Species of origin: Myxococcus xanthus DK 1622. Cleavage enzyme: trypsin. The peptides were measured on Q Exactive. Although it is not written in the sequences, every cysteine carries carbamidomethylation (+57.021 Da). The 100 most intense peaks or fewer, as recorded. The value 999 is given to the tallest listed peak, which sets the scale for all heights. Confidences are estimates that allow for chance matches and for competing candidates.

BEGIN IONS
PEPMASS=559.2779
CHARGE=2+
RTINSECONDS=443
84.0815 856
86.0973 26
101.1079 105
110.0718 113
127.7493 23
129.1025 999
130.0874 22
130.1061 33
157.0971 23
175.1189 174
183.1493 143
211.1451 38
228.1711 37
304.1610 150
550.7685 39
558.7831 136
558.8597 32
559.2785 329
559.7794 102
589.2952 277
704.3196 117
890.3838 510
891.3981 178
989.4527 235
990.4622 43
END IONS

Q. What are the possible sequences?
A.
  KVGEDGVEER (0.99)

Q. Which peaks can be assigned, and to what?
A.
84.0815	imm(K-NH3)
101.1079	a1
129.1025	internal-VG-CO
130.1061	internal-VG-CO iso1
157.0971	internal-VG
175.1189	y1
211.1451	b2-NH3
228.1711	b2
304.1610	y2
550.7685	parent-NH3(2+)
559.2785	parent(2+)
559.7794	parent(2+) iso1
589.2952	y5
704.3196	y6
890.3838	y8
989.4527	y9
990.4622	y9 iso1

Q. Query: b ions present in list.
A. b2.

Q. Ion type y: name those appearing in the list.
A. y1, y2, y5, y6, y8 and y9.